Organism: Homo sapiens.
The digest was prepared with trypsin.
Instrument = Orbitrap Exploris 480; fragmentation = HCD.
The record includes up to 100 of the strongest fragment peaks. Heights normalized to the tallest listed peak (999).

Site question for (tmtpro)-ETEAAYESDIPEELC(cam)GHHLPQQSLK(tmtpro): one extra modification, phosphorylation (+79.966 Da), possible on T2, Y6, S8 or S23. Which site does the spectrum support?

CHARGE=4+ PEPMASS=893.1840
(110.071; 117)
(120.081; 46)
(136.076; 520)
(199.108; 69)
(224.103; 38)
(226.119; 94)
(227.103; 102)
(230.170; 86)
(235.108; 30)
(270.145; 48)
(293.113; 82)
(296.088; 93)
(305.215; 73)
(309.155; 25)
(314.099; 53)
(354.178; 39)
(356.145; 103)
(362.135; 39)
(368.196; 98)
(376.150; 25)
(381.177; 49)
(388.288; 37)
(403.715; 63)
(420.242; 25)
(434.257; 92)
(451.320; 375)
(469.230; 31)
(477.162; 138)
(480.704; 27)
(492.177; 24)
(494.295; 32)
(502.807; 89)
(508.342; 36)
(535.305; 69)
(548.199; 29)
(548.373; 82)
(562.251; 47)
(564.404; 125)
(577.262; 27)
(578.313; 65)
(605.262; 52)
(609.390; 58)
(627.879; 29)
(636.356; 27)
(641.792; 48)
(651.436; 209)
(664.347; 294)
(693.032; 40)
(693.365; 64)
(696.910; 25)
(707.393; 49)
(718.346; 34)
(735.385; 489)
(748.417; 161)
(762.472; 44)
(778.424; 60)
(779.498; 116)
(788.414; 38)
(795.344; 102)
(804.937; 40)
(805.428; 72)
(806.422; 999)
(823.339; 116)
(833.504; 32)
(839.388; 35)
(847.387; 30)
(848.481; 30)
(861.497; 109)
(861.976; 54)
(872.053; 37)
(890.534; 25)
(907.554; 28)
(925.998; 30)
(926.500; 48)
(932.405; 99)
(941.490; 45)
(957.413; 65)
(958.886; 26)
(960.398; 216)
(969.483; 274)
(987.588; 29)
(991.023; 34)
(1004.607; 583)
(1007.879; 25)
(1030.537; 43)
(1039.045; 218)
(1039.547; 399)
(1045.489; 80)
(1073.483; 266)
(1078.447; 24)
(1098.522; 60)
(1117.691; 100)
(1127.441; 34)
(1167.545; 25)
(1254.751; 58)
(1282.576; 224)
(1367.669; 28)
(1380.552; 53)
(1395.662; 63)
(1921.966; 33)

The site is S8, and the peptide is written (tmtpro)-ETEAAYES(ph)DIPEELC(cam)GHHLPQQSLK(tmtpro). b_6 at 969.483 and b_7 at 1098.522 can be explained by S8 but not by Y6. ion(s): b_3 at 664.347, b_4 at 735.385 and b_5 at 806.422 | fits: S8 | does not fit: T2. A modification at S8 accounts for y_3 at 651.436, y_6 at 1004.607 and y_15²⁺ at 1039.045, whereas one at S23 does not.

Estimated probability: 0.99
Labelled peaks:
m/z 451.32: y_1
m/z 564.40: y_2
m/z 651.44: y_3
m/z 779.50: y_4
m/z 907.55: y_5
m/z 1004.61: y_6
m/z 502.81: y_6²⁺
m/z 1117.69: y_7
m/z 1254.75: y_8
m/z 627.88: y_8²⁺
m/z 804.94: y_11²⁺
m/z 926.00: y_13²⁺
m/z 1039.05: y_15²⁺
m/z 693.03: y_15³⁺
m/z 434.26: b_1
m/z 535.31: b_2
m/z 664.35: b_3
m/z 735.39: b_4
m/z 806.42: b_5
m/z 969.48: b_6
m/z 1098.52: b_7
m/z 1380.55: b_9
m/z 762.47: y_4-NH3
m/z 890.53: y_5-NH3
m/z 987.59: y_6-NH3
m/z 494.30: y_6-NH3²⁺
m/z 1030.54: y_15-NH3²⁺
m/z 788.41: b_5-H2O
m/z 1167.55: b_8-H3PO4
m/z 1282.58: b_9-H3PO4
m/z 1395.66: b_10-H3PO4
m/z 636.36: a_3
m/z 707.39: a_4
m/z 778.42: a_5
m/z 941.49: a_6
m/z 199.11: internal PE-CO
m/z 226.12: internal PQ
m/z 227.10: internal PE
m/z 235.11: internal AY
m/z 293.11: internal YE
m/z 354.18: internal PQQ
m/z 356.15: internal PEE
m/z 469.23: internal IPEE
m/z 492.18: internal C(cam)GHH
m/z 110.07: immonium H
m/z 136.08: immonium Y
m/z 305.22: tag ion
m/z 693.37: y_15³⁺+i
m/z 926.50: y_13²⁺+i
m/z 1039.55: y_15²⁺+i